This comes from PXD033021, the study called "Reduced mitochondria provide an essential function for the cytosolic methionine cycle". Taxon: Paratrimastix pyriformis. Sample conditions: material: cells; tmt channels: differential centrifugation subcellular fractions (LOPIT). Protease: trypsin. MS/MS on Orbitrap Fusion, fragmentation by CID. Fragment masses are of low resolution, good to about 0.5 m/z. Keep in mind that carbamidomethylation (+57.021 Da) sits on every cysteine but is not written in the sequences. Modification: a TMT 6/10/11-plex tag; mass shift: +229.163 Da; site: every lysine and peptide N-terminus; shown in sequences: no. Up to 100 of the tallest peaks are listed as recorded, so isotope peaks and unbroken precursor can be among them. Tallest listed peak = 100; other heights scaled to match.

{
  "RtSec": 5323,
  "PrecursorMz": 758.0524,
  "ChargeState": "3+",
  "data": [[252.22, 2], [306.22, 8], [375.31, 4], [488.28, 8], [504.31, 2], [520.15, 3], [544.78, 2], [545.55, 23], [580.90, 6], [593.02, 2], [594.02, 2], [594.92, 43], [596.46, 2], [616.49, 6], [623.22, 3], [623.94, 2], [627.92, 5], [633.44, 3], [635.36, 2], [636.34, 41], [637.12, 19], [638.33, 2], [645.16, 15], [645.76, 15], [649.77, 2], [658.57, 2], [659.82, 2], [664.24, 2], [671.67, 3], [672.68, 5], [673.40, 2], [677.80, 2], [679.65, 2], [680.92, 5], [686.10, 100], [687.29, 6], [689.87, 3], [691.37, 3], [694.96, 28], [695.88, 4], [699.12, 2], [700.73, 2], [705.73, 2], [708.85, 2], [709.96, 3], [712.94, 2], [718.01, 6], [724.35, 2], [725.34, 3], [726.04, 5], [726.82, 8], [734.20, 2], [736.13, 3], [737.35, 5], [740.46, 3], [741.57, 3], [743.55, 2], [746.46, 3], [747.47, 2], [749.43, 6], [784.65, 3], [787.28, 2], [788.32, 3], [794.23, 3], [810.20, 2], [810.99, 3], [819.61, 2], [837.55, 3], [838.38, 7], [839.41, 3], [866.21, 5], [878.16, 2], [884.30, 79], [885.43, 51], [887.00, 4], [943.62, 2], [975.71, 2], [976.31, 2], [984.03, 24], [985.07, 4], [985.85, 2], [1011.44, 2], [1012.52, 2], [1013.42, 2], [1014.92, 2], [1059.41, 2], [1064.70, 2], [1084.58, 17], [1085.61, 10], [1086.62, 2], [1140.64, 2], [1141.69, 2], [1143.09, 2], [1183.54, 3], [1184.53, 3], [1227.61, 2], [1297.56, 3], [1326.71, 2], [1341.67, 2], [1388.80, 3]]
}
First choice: TYCALHNVTVPTPAPDMR
Posterior probability: 99%
PTMs: only the fixed ones
Error: +0.5 ppm
Bonds covered: 11 of 17
Protein match: rRNA adenine N(6)-methyltransferase (PAPYR_1682, A0ABQ8UT21)
Location: 246-263
Measured neutral mass: 2271.135 Da
Marked peaks: [(306.22, "y2+"), (488.28, "b6++"), (545.55, "b7++"), (594.92, "b8++"), (636.34, "b3-H2O+ or b9-H2O++"), (645.16, "b9++"), (686.10, "y6+"), (687.29, "y6+ isotope"), (694.96, "b10++"), (718.01, "y13++"), (725.34, "b4+"), (743.55, "b11++"), (787.28, "y7+"), (838.38, "b5+"), (839.41, "b5+ isotope"), (878.16, "b14++"), (884.30, "y8+"), (885.43, "y8+ isotope"), (984.03, "b16++"), (1084.58, "y10+"), (1085.61, "y10+ isotope"), (1183.54, "y11+"), (1297.56, "y12+"), (1388.80, "b10+")]